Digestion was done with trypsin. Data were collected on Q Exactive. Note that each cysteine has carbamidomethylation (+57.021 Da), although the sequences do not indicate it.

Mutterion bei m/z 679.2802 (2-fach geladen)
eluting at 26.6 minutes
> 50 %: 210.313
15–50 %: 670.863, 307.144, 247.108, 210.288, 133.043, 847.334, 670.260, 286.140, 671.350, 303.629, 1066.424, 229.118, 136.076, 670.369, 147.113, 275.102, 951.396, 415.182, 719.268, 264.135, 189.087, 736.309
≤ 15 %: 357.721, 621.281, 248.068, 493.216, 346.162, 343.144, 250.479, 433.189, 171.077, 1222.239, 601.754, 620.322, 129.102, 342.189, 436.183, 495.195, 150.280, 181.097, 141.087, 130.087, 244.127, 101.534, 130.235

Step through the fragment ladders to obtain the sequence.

Given a precursor m/z of 679.2802 and a charge of 2+, the neutral mass equals 1356.546 Da.

In the y series, reading runs from the C-terminus and begins at water plus a proton (19.018):
y1 147.113: +128.095 = K
y2 307.144: +160.031 = C(+57.02)
y3 493.216: +186.072 = W
y4 621.281: +128.065 = Q
y5 736.309: +115.028 = D
y7 951.396: +215.087 = maybe N + T, or Q + S; order not shown
y8 1066.424: +115.028 = D
Subtracting the last y ion from MH+: 291.13 = maybe Q + Y; order not shown

So far the sequence reads [291.13 Da]D[215.087 Da]DQWCK, with masses in place of the unread parts.

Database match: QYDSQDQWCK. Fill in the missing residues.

291.13 Da is QY, whose residues add up to 291.122.
215.087 Da is SQ, whose residues add up to 215.091.
Total: 1356.540 Da calculated, 1356.546 Da from the precursor.

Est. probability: 99%
Peak labels: 129.102: y1-H2O, 130.087: y1-NH3, 133.043: immonium C(cam), 136.076: immonium Y, 147.113: y1, 264.135: a2, 275.102: b2-NH3, 307.144: y2, 493.216: y3, 621.281: y4, 719.268: b6-H2O, 736.309: y5, 951.396: y7, 1066.424: y8